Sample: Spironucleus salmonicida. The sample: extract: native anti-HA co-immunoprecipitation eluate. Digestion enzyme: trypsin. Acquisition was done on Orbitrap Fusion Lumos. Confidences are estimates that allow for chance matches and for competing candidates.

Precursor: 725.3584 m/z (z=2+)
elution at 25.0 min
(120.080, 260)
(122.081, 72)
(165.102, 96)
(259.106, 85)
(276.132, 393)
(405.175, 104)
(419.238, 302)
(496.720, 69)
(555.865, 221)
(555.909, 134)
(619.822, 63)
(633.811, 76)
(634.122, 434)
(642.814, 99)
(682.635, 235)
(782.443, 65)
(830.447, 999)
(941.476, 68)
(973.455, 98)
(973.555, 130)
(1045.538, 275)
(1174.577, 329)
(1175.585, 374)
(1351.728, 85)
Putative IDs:
  FQESQPNSLPFR	90%
PTMs: none
Formula: C65H96N18O20
Error: -1.8 ppm
Backbone bonds with an ion: 4 of 11
Residues whose order the peaks leave open: F1-Q2, S4-Q5, P6-L9, P10-R12
Peak annotations: {"120.080": "Imm-F", "259.106": "b(2)-NH3", "276.132": "b(2)", "405.175": "b(3)", "419.238": "y(3)", "642.814": "y(11)-H2O(2+)", "830.447": "y(7)", "941.476": "y(8)-NH3", "1045.538": "y(9)", "1174.577": "y(10)", "1175.585": "y(10) isotope"}